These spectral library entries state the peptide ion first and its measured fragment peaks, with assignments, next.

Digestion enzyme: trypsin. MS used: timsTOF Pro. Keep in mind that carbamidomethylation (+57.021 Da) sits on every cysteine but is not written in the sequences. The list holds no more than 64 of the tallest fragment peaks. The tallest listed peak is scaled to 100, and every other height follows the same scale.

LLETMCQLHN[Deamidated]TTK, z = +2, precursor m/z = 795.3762
mz[227.172] = 32 b2
mz[327.128] = 32
mz[421.173] = 24
mz[423.186] = 23
mz[424.246] = 22
mz[459.275] = 30
mz[464.230] = 65 y4
mz[475.226] = 35
mz[479.268] = 30
mz[495.268] = 30
mz[512.299] = 43
mz[525.266] = 27
mz[539.235] = 23 int CQLH
mz[591.736] = 37
mz[601.294] = 69 y5
mz[602.224] = 40
mz[617.040] = 24
mz[618.280] = 90
mz[622.962] = 21
mz[635.265] = 35
mz[650.220] = 27
mz[673.285] = 34 y11-H2O²⁺
mz[682.297] = 35 y11²⁺
mz[682.799] = 80
mz[683.794] = 49
mz[714.364] = 100 y6
mz[730.305] = 29
mz[730.339] = 31 b6-H2O
mz[739.347] = 43
mz[739.842] = 54
mz[763.298] = 26
mz[765.357] = 31
mz[786.378] = 30 p-H2O²⁺
mz[786.872] = 79 p-NH3²⁺
mz[797.366] = 49
mz[797.829] = 46
mz[801.439] = 23
mz[804.359] = 32
mz[825.414] = 23 y7-NH3
mz[842.427] = 35 y7
mz[843.434] = 62
mz[873.430] = 25
mz[876.388] = 53 b7
mz[936.445] = 27
mz[953.450] = 30
mz[972.528] = 28
mz[985.445] = 31 y8-NH3
mz[1002.466] = 96 y8
mz[1003.456] = 25
mz[1004.473] = 66
mz[1042.523] = 22
mz[1069.571] = 23
mz[1111.495] = 24
mz[1116.457] = 41 y9-NH3
mz[1133.482] = 60
mz[1133.503] = 54 y9
mz[1234.536] = 40
mz[1234.564] = 27 y10
mz[1235.545] = 46
mz[1242.546] = 31
mz[1263.535] = 29
mz[1285.677] = 31
mz[1363.575] = 22 y11
mz[1364.571] = 24 y11 isotope
Posterior probability: 90%

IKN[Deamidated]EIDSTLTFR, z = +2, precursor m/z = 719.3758
mz[198.911] = 10
mz[204.798] = 12
mz[245.072] = 8
mz[317.128] = 9
mz[357.215] = 9 b3
mz[361.143] = 11
mz[378.166] = 12
mz[378.178] = 9
mz[389.154] = 10
mz[406.169] = 10
mz[468.255] = 11
mz[475.191] = 16
mz[475.232] = 24
mz[475.243] = 17
mz[483.240] = 10
mz[483.264] = 10
mz[486.247] = 30 b4
mz[497.258] = 9
mz[546.755] = 14
mz[590.254] = 19
mz[620.334] = 9 y5-NH3
mz[628.283] = 22
mz[643.328] = 11
mz[653.813] = 9
mz[654.315] = 11 y11-NH3²⁺
mz[655.327] = 9
mz[656.336] = 10
mz[657.759] = 12
mz[662.792] = 21
mz[662.809] = 10
mz[662.831] = 31 y11²⁺
mz[663.338] = 32 y11²⁺ isotope
mz[664.329] = 10
mz[665.218] = 9
mz[665.386] = 9
mz[668.332] = 9
mz[668.831] = 13
mz[686.303] = 11
mz[697.860] = 15
mz[701.358] = 10
mz[703.339] = 25
mz[703.361] = 10
mz[706.326] = 11
mz[711.315] = 9
mz[711.857] = 24
mz[714.358] = 16 b6
mz[721.983] = 10
mz[724.394] = 26 y6
mz[727.425] = 10
mz[732.976] = 12
mz[736.296] = 10
mz[775.396] = 12
mz[779.754] = 15
mz[839.416] = 64 y7
mz[841.565] = 10
mz[850.409] = 17
mz[933.499] = 11
mz[952.499] = 50 y8
mz[964.475] = 9
mz[965.455] = 27
mz[1076.474] = 9
mz[1081.546] = 41 y9
mz[1092.501] = 9
mz[1196.566] = 100 y10
Posterior probability: 99%